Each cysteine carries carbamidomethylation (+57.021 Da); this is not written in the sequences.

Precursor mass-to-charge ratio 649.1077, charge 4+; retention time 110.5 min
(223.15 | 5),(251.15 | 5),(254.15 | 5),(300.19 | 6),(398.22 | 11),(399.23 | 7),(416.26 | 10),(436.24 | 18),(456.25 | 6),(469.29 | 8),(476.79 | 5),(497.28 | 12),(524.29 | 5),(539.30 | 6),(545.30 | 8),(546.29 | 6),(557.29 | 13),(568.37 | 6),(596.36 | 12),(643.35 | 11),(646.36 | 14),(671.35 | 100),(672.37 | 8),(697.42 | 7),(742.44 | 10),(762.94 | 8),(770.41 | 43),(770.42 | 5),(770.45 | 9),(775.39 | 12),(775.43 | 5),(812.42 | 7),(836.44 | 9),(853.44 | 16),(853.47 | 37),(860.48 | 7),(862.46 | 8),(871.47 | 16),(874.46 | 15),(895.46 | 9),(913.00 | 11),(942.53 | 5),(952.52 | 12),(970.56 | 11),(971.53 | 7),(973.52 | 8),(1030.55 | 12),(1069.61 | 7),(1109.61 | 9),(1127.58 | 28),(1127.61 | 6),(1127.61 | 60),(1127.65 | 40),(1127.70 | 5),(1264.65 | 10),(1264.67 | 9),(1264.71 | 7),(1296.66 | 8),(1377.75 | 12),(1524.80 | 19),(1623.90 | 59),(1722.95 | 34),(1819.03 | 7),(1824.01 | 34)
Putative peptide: RLEGTNVTVVFLHPGVVETELQR - firm, 99%
Modified residues: none | Chemical formula: C115H189N33O35 | Error: -0.3 ppm | Explained intensity: 63% | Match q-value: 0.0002 | Protein's organism: Fasciola hepatica | Observed mass: 2592.402 Da | Order not fixed by the main ion series: R1-L2, L21-R23
Interpreted peaks:
m/z 223.15: internal-LH-CO
m/z 251.15: internal-LH
m/z 300.19: internal-VTV
m/z 398.22: internal-FLH
m/z 399.23: b(3)
m/z 416.26: y(3)
m/z 436.24: b(8)²⁺
m/z 456.25: b(4)
m/z 539.30: b(5)-H2O
m/z 545.30: y(4)
m/z 557.29: b(5)
m/z 643.35: a(6)
m/z 646.36: y(5)
m/z 671.35: b(6)
m/z 770.41: b(7)
m/z 775.39: y(6)
m/z 775.43: y(21)³⁺
m/z 853.47: b(8)-H2O
m/z 860.48: b(16)²⁺
m/z 871.47: b(8)
m/z 874.46: y(7)
m/z 952.52: b(9)-H2O
m/z 973.52: y(8)
m/z 1030.55: y(9)
m/z 1069.61: b(10)
m/z 1109.61: y(10)-H2O
m/z 1127.61: y(10)
m/z 1264.67: y(11)
m/z 1377.75: y(12)
m/z 1524.80: y(13)
m/z 1623.90: y(14)
m/z 1722.95: y(15)
m/z 1819.03: b(17)
m/z 1824.01: y(16)

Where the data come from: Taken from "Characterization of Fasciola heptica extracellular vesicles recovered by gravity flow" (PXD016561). The specimen is from Fasciola hepatica. The study characterises the protein cargo of extracellular vesicles released in vitro by adult Fasciola hepatica and isolated by a gravity flow dialysis method, comparing it with vesicles from differential centrifugation, and tests their immunomodulatory effects on murine dendritic cells. The deposited data are a shotgun proteomics identification of the gravity-flow vesicles. Experimental condition: material: extracellular vesicles from excretory-secretory products; time: adult stage, 5 h culture; extract: gravity flow dialysis isolation. Proteolytic enzyme: trypsin.